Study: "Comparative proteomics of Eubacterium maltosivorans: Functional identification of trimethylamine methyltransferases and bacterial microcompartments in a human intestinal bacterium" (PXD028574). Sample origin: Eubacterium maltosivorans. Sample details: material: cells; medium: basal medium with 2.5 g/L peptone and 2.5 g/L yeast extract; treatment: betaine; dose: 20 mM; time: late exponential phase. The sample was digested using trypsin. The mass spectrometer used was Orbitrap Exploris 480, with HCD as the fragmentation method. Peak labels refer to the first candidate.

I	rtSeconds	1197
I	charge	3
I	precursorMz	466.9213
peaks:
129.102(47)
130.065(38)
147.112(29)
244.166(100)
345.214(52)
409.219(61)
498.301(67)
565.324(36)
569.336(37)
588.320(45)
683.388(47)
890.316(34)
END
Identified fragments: {"147.112": "y1 +K", "244.166": "y2 +P", "345.214": "y3 +T", "588.320": "y5 +GW", "498.301": "b4", "569.336": "b5 +A", "683.388": "b6 +N", "129.102": "y1-H2O"}
Possible identities:
#1 IRLDANQGWTPK | 0.99
Molecular formula: C62H99N19O18 | Precursor error: +0.4 ppm | Share of listed intensity explained: 71% | Bond coverage: 7 of 11 | Protein: Dipeptide epimerase (CPZ25_008125, A0A4P9C774) | Organism: Eubacterium maltosivorans | Measured neutral mass: 1397.742 Da | Order not fixed by the main ion series: I1-D4, G8-W9